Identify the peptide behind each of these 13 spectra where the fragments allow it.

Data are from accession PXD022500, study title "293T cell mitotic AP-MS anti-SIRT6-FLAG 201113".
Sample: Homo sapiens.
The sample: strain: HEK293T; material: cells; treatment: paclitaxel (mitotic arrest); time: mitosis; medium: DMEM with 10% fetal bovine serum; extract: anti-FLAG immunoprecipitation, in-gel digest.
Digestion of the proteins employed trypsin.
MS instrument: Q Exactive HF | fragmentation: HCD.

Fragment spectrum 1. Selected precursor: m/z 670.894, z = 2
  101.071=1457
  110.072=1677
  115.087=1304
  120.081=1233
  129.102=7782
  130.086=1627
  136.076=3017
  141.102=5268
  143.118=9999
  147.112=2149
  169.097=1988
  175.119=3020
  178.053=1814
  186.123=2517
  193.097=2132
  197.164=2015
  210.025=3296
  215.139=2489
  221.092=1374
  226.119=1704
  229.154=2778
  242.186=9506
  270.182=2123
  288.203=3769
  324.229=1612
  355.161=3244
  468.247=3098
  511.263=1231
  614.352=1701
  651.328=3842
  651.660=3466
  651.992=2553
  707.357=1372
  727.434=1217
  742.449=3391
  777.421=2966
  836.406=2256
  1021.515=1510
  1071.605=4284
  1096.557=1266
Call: KLVE[+57.0215]SLPQEIK
Reliability: speculative
Runners-up: K[+57.0215]LVESLPQEIK (speculative)
These differ only in where the modification sits.
Peak identities (first sequence): [(101.071, "imm. Q"), (129.102, "y1-H2O"), (130.086, "y1-NH3"), (147.112, "y1"), (242.186, "b2"), (324.229, "b3-NH3"), (614.352, "b5"), (727.434, "b6")]

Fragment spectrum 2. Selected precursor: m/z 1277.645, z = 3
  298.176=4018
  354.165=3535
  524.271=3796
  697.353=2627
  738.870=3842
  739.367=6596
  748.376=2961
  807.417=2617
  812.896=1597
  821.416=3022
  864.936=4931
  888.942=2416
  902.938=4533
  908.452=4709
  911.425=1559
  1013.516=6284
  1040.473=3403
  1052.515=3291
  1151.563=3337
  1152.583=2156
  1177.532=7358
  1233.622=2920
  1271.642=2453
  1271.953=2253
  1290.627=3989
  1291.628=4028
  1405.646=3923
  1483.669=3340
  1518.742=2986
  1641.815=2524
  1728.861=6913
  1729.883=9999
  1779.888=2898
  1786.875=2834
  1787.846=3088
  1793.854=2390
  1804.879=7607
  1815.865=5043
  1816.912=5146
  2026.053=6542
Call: EEIEATKNHVLETFYPISPIIDLHEC[+57.0215]NIYDVK at M+1
Reliability: good
Elemental formula: C173H265N41O55S
Protein: Large ribosomal subunit protein mL37 (MRPL37, Q9BZE1)
Protein positions: 243-274
Order not fixed by the main ion series: E1-I3, E4-H9, L11-E12, T13-F14, P16-I17, P19-I20, C26-I28, Y29-K32
Peak identities: [(298.176, "internal PIS"), (354.165, "b3-H2O"), (524.271, "y4"), (697.353, "b12++"), (738.870, "b13-H2O++"), (739.367, "b13-NH3++"), (807.417, "y13-H2O++"), (812.896, "b14-NH3++"), (821.416, "b14++"), (864.936, "y14++"), (902.938, "b15++"), (908.452, "y15++"), (911.425, "y7"), (1013.516, "y17++"), (1040.473, "y8"), (1052.515, "b9"), (1151.563, "b10"), (1177.532, "y9"), (1271.642, "parent-NH3+++"), (1290.627, "y10"), (1291.628, "y10 isotope"), (1405.646, "y11"), (1518.742, "y12"), (1641.815, "b14"), (1728.861, "y14"), (1729.883, "y29++"), (1786.875, "b15-H2O"), (1787.846, "b15-NH3"), (1804.879, "b15"), (1815.865, "y15"), (2026.053, "y17")]

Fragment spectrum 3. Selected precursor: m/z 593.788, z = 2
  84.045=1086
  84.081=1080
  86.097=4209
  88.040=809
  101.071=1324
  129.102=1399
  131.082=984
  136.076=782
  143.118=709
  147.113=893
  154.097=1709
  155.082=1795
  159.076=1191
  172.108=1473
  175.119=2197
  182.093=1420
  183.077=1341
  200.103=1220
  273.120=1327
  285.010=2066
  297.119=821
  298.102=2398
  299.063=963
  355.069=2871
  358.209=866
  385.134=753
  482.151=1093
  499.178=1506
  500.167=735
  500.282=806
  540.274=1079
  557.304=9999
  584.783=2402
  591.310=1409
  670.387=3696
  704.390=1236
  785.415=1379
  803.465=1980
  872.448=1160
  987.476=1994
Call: QADSDIPLD[+57.0215]R
Reliability: fair
Peak identities: [(84.045, "imm. Q-NH3"), (86.097, "imm. L/I"), (88.040, "imm. D"), (101.071, "a1"), (172.108, "a2"), (175.119, "y1"), (182.093, "b2-H2O"), (183.077, "b2-NH3"), (200.103, "b2"), (297.119, "b3-H2O"), (298.102, "b3-NH3"), (385.134, "b4-NH3"), (499.178, "b5-H2O"), (500.167, "b5-NH3"), (540.274, "y4-NH3"), (557.304, "y4"), (584.783, "parent-H2O++"), (670.387, "y5"), (785.415, "y6"), (872.448, "y7"), (987.476, "y8")]

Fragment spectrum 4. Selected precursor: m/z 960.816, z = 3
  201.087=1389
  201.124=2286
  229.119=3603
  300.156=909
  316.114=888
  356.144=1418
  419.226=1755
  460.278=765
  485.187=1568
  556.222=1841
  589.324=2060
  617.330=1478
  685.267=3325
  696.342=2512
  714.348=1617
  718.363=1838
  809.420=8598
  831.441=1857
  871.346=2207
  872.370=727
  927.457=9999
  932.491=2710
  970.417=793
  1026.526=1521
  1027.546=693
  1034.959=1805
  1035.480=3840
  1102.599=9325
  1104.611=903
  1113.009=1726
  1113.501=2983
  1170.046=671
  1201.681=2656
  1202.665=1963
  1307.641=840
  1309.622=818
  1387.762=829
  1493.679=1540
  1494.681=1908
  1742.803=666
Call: [+57.0215]-YKEFAIPEEEAEWVGLTLEEAIEK
Reliability: speculative
Runners-up: YK[+57.0215]EFAIPEEEAEWVGLTLEEAIEK (speculative); YKE[+57.0215]FAIPEEEAEWVGLTLEEAIEK (speculative)
These differ only in where the modification sits.
Peak identities (first sequence): [(356.144, "internal PEE"), (460.278, "y4"), (485.187, "internal PEEE"), (556.222, "internal PEEEA"), (589.324, "y5"), (685.267, "internal PEEEAE"), (696.342, "b5"), (718.363, "y6"), (809.420, "b6"), (831.441, "y7"), (932.491, "y8"), (1102.599, "y10"), (1201.681, "y11"), (1387.762, "y12"), (1493.679, "b12"), (1494.681, "b12 isotope")]

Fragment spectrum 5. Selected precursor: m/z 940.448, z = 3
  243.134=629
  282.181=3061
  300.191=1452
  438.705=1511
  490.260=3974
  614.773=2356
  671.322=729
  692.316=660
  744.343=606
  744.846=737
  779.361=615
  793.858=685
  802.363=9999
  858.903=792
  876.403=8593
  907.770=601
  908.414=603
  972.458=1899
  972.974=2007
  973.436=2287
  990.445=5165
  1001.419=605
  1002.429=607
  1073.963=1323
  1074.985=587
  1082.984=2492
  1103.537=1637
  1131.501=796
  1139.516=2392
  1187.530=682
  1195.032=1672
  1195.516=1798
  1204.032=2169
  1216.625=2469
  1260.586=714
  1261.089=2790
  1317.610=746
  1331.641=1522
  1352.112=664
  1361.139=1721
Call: VSLLEIYNEELFDLLNPSSDVSER + a calcium ion in place of two protons (+37.947 Da) (site open)
Reliability: good
Protein: Kinesin-like protein KIF11 (KIF11, P52732)
Protein positions: 158-181
Peak identities: [(243.134, "internal LE"), (282.181, "b3-H2O"), (300.191, "b3"), (438.705, "y8++"), (490.260, "y4"), (692.316, "y6"), (779.361, "y7"), (876.403, "y8"), (973.436, "y9-NH3"), (990.445, "y9"), (1001.419, "y17++"), (1073.963, "y18-H2O++"), (1082.984, "y18++"), (1103.537, "y10"), (1139.516, "y19++"), (1195.032, "y20-H2O++"), (1195.516, "y20-NH3++"), (1204.032, "y20++"), (1216.625, "y11"), (1260.586, "y21++"), (1331.641, "y12"), (1352.112, "y23-NH3++")]

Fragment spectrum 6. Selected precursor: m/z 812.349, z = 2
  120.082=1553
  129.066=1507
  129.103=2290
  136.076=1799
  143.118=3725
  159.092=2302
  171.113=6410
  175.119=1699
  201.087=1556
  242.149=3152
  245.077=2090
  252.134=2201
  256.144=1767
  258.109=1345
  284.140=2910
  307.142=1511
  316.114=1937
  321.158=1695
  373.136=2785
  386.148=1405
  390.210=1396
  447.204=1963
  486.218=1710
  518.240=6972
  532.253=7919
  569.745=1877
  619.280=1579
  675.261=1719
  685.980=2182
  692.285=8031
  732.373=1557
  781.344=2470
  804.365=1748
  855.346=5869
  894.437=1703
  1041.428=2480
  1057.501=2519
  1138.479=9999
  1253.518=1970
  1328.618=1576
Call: LGAEDPWYC[+71.0371]PNC[+57.0215]K
Reliability: good
Elemental formula: C71H102N18O22S2
Protein: Ubiquitin carboxyl-terminal hydrolase 15 (USP15, Q9Y4E8)
Protein positions: 801-813
Order not fixed by the main ion series: L1-G2, P10-N11, C12-K13
Peak identities: [(129.066, "internal GA"), (129.103, "y1-H2O"), (136.076, "imm. Y"), (143.118, "a2"), (159.092, "imm. W"), (171.113, "b2"), (201.087, "internal AE"), (242.149, "b3"), (245.077, "internal ED"), (256.144, "internal PW-CO"), (258.109, "internal GAE"), (284.140, "internal PW"), (307.142, "y2"), (316.114, "internal AED"), (373.136, "internal GAED"), (386.148, "internal C[+71.0371]PN"), (447.204, "internal PWY"), (486.218, "b5"), (518.240, "y4"), (569.745, "y8++"), (675.261, "y5-NH3"), (692.285, "y5"), (855.346, "y6"), (1041.428, "y7"), (1138.479, "y8"), (1253.518, "y9")]

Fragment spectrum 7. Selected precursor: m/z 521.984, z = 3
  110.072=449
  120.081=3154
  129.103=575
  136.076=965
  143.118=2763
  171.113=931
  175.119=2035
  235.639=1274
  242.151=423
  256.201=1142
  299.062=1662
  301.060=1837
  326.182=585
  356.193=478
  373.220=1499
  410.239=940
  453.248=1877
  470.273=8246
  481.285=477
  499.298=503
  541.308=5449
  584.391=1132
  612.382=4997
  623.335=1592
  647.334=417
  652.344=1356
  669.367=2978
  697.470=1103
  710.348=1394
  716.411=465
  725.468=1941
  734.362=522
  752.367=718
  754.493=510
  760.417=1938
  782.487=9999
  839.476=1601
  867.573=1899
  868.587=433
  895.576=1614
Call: [+57.0215]-RLATLLGLQAPPTR
Reliability: fair
Peak identities: [(143.118, "internal LG-CO"), (171.113, "internal LG"), (175.119, "y1"), (235.639, "y4++"), (242.151, "internal LQ"), (326.182, "y6-H2O++"), (356.193, "y3-NH3"), (373.220, "y3"), (410.239, "internal LQAP"), (453.248, "y4-NH3"), (470.273, "y4"), (481.285, "b4-H2O"), (499.298, "b4"), (541.308, "y5"), (584.391, "a5"), (612.382, "b5"), (652.344, "y6-NH3"), (669.367, "y6"), (697.470, "a6"), (725.468, "b6"), (754.493, "a7"), (782.487, "b7"), (839.476, "y8"), (867.573, "a8"), (895.576, "b8")]

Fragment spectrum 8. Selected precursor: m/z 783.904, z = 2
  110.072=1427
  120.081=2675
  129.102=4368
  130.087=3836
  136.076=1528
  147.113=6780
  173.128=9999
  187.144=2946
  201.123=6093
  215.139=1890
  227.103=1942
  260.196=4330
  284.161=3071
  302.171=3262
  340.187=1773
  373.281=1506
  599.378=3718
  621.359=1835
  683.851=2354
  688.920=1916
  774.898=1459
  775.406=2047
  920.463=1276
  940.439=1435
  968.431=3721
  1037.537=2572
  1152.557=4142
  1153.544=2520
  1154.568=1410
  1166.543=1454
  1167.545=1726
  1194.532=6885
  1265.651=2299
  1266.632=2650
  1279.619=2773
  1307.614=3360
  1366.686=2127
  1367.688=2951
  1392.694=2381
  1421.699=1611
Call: SLTLDTWEPELLK, carrying a sodium ion in place of a proton (+21.982 Da) at an undetermined site
Reliability: good
Protein: Arf-GAP with coiled-coil, ANK repeat and PH domain-containing protein 2 (ACAP2, Q15057)
Protein positions: 453-465
Peak identities: [(129.102, "y1-H2O"), (130.087, "y1-NH3"), (147.113, "y1"), (173.128, "a2"), (187.144, "internal LT-CO"), (201.123, "b2"), (215.139, "internal LT"), (227.103, "internal PE"), (260.196, "y2"), (284.161, "b3-H2O"), (302.171, "b3"), (340.187, "internal PEL"), (373.281, "y3"), (599.378, "y5"), (683.851, "y11++"), (774.898, "parent-H2O++"), (775.406, "parent-H2O++ isotope"), (940.439, "a8"), (968.431, "b8"), (1037.537, "y8"), (1152.557, "y9"), (1194.532, "b10"), (1265.651, "y10"), (1279.619, "a11"), (1307.614, "b11"), (1366.686, "y11"), (1367.688, "y11 isotope")]

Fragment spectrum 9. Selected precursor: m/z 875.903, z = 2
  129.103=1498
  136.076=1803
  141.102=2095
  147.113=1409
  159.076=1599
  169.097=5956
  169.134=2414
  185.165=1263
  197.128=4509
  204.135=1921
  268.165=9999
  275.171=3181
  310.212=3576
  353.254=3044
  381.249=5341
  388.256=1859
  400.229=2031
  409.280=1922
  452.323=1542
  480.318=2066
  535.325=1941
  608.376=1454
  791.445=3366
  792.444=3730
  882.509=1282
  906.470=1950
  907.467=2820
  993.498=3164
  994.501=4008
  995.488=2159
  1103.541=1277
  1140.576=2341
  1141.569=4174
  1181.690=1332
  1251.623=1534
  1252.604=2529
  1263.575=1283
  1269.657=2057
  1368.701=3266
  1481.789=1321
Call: TGESLC[+57.0215]YAFIE[+57.0215]FEK
Reliability: speculative
Runners-up: TGESLC[+57.0215]YAFIEFE[+57.0215]K (speculative)
These differ only in where the modification sits.
Peak identities (first sequence): [(129.103, "y1-H2O"), (136.076, "imm. Y"), (147.113, "y1"), (159.076, "b2"), (1103.541, "y8"), (1263.575, "y9")]

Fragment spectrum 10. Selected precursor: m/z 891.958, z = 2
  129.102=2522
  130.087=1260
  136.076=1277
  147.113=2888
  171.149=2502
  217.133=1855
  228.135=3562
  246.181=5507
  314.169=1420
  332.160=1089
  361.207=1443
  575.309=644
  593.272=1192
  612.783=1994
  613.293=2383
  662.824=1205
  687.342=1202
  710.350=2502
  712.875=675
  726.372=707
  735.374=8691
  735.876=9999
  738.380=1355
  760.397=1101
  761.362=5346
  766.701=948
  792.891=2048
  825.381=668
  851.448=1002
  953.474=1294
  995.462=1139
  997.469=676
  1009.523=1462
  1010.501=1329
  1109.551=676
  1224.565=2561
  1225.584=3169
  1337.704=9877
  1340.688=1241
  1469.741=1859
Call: VVDPFSK[+57.0215]KDWYDVK
Reliability: tentative
Runners-up: VVDPFSKK[+57.0215]DWYDVK (speculative)
These differ only in where the modification sits.
Peak identities (first sequence): [(129.102, "y1-H2O"), (130.087, "y1-NH3"), (136.076, "imm. Y"), (147.113, "y1"), (171.149, "a2"), (246.181, "y2"), (314.169, "b3"), (332.160, "internal PFS"), (361.207, "y3"), (593.272, "internal KDWY"), (710.350, "y5"), (726.372, "y11-H2O++"), (735.374, "y11++"), (735.876, "y11++ isotope"), (760.397, "internal PFSK[+57.0215]KD"), (792.891, "y12++"), (825.381, "y6"), (953.474, "y7"), (1469.741, "y11")]

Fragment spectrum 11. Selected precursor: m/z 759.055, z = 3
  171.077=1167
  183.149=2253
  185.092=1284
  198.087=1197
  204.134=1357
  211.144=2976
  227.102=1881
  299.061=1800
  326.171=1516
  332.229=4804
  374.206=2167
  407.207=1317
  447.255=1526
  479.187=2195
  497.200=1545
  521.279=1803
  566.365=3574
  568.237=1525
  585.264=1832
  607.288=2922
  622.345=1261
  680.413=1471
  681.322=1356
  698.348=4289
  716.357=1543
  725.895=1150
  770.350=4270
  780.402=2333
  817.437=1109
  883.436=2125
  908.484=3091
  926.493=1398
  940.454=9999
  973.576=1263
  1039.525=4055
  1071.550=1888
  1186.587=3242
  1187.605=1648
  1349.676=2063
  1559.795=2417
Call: QSGGTTALPLYFVGLYC[+57.0215]DKK[+57.0215]
Reliability: tentative
Runners-up: QSGGTTALPLYFVGLYC[+57.0215]DK[+57.0215]K (speculative)
These differ only in where the modification sits.
Peak identities (first sequence): [(183.149, "internal LP-CO"), (198.087, "b2-H2O"), (204.134, "y1"), (211.144, "internal LP"), (332.229, "y2"), (374.206, "internal PLY"), (447.255, "y3"), (521.279, "internal PLYF"), (585.264, "b7-H2O"), (607.288, "y4"), (698.348, "b8-H2O"), (716.357, "b8"), (770.350, "y5"), (780.402, "y12++"), (883.436, "y6"), (908.484, "b10-H2O"), (926.493, "b10"), (940.454, "y7"), (1039.525, "y8"), (1071.550, "b11-H2O"), (1186.587, "y9"), (1559.795, "y12")]

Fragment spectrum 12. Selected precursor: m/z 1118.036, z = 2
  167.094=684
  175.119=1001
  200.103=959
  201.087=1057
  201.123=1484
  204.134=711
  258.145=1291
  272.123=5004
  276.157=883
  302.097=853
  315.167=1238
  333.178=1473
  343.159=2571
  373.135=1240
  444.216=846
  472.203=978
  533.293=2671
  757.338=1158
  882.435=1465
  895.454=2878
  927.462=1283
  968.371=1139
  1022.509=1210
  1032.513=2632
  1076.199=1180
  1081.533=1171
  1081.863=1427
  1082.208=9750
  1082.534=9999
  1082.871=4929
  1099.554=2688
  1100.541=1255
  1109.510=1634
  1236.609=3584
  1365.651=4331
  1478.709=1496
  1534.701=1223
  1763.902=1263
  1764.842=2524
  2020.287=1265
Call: unidentified

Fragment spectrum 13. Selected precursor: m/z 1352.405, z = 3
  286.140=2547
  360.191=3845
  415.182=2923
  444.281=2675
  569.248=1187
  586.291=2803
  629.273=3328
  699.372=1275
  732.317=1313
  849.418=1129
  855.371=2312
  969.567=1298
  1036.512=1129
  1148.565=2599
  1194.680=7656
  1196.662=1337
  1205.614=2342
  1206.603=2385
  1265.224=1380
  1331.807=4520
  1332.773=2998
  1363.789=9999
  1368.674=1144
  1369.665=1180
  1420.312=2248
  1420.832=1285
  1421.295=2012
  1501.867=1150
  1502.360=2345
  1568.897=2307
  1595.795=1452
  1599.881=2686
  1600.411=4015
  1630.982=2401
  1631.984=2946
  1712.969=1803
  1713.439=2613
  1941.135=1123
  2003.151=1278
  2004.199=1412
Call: VEGEVDPEPVYIPTPSVIEPM[+15.9949]KPLLLPQPEVLSPTVK at M+2
Reliability: good
Elemental formula: C187H302N40O57S
Protein: MAX gene-associated protein (MGA, Q8IWI9)
Protein positions: 1163-1199
Order not fixed by the main ion series: V1-G3, V5-D6, P7-E8, P9-V10, P13-E19, P20-K22, P23-L24, P27-Q28, P29-S33, P34-K37
Peak identities: [(286.140, "b3"), (360.191, "internal PVY"), (415.182, "b4"), (444.281, "y4"), (586.291, "internal PEPVY"), (629.273, "b6"), (699.372, "internal PEPVYI"), (855.371, "b8"), (969.567, "y9"), (1194.680, "y11"), (1363.789, "y25++"), (1420.312, "y26++"), (1420.832, "y13"), (1501.867, "y27++"), (1502.360, "y27++ isotope"), (1599.881, "y29++"), (1630.982, "y15"), (1631.984, "y15 isotope"), (1712.969, "y31++"), (2003.151, "y18")]